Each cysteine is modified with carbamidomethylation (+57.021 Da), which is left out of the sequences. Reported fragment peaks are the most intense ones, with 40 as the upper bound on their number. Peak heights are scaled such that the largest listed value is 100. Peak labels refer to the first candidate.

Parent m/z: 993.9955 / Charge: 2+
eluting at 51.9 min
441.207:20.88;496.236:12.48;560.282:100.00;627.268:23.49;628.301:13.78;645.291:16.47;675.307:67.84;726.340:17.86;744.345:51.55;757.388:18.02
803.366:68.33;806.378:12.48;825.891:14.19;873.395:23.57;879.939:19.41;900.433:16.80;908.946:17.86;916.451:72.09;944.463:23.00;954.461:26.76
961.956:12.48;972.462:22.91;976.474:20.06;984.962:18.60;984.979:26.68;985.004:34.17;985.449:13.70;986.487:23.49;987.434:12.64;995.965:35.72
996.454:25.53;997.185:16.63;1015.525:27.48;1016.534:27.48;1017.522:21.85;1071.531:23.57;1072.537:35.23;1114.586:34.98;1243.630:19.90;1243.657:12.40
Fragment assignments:
y5: 560.282
y8: 916.451
y7: 803.366
y6: 675.307
b9: 744.345
y10: 1114.586
y9: 1015.525
y9 isotope: 1016.534
b11-H2O: 954.461
precursor-H2O^2+: 984.979
b10: 873.395
b12: 1071.531
b8-H2O: 627.268
a11: 944.463
b11: 972.462
b6-H2O: 441.207
y11: 1243.630
b9-H2O: 726.340
b8: 645.291
Candidate peptides:
1. TAGAGTGEVEVVIQDPMGQK	highly likely, 90%
Theoretical neutral mass: 1985.9728 Da; Precursor error: +1.8 ppm; Bond coverage: 8 of 19; Protein: Filamin-A (FLNA, P21333); Protein positions: 408-427; Precursor neutral mass: 1985.976 Da; Stretches of unproven order: T1-E8, P16-K20

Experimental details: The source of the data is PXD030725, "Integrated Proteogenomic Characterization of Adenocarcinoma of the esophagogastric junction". Source organism: Homo sapiens. Sample details: material: esophagogastric junction tissue. Digestion of the proteins employed trypsin. The experiment used autoflex as its mass spectrometer.